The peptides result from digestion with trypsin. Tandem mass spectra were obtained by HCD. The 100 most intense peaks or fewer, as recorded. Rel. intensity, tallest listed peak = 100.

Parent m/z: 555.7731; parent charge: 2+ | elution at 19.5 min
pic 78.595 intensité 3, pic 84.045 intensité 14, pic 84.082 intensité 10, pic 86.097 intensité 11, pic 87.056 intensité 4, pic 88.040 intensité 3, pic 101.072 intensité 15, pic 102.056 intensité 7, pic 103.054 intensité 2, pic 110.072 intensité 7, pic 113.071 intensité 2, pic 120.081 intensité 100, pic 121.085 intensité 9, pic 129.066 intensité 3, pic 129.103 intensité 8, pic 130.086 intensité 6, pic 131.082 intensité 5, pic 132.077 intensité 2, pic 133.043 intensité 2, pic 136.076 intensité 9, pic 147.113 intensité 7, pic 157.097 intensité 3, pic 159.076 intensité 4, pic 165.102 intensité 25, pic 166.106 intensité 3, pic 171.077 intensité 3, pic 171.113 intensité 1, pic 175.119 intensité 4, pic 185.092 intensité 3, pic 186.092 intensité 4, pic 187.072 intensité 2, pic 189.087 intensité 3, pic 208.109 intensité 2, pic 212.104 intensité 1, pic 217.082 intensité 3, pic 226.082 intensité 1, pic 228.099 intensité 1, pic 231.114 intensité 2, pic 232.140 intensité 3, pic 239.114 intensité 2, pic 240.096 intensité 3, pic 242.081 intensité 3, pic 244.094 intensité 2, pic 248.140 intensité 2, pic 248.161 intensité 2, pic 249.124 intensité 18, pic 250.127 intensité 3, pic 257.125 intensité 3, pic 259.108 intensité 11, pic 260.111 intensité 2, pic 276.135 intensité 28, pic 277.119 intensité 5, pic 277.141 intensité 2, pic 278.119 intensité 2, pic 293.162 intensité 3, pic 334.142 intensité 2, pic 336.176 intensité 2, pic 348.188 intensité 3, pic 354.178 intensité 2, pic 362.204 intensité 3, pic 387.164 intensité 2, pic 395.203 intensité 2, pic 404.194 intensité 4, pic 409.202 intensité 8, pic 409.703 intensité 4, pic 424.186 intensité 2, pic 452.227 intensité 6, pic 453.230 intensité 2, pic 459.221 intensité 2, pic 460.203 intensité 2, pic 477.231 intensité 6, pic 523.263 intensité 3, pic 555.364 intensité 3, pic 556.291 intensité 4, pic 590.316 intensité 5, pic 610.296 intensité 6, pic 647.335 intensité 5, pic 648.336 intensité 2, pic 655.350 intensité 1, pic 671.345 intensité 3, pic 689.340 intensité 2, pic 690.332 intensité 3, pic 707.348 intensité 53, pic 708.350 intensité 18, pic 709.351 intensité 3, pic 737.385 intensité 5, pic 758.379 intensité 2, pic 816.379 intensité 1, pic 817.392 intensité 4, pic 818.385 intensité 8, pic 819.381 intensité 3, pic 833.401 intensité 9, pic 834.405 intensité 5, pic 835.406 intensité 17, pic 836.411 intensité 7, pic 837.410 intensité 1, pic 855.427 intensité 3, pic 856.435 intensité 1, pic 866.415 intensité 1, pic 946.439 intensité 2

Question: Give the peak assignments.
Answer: 120.081 (imm. F), 707.348 (y7), 276.135 (b2), 708.350 (y7+i), 835.406 (y8), 101.072 (imm. Q), 84.045 (imm. Q-NH3), 259.108 (b2-NH3), 121.085 (imm. F+i), 136.076 (imm. Y), 818.385 (y8-NH3), 409.202 (y8-H2O^2), 836.411 (y8+i), 452.227 (y4), 610.296 (y6), 131.082 (int(SA-CO)), 817.392 (y8-H2O), 175.119 (y1), 409.703 (y8-H2O^2+i), 404.194 (b3), 159.076 (int(SA)), 232.140 (y2), 709.351 (y7+2i), 129.066 (int(AG)), 185.092 (int(PS)), 819.381 (y8-NH3+i), 257.125 (int(QQ)), 157.097 (int(PS-CO)), 523.263 (y5), 277.141 (b2+i), 387.164 (b3-NH3), 354.178 (y7^2), 689.340 (y7-H2O), 946.439 (y9-NH3), 395.203 (y3), 248.140 (a2), 453.230 (y4+i), 260.111 (b2-NH3+i), 837.410 (y8+2i)

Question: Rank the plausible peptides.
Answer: FQQPSAGYGR
Estimated confidence: 99%
Runners-up: none close
Probably mixed in: FEGEGLDNTK (2+, m/z 555.26): 147.113 (y1), 248.161 (y2), 277.119 (b2), 334.142 (b3), 362.204 (y3), 477.231 (y4), 590.316 (y5), 647.335 (y6), 833.401 (y8)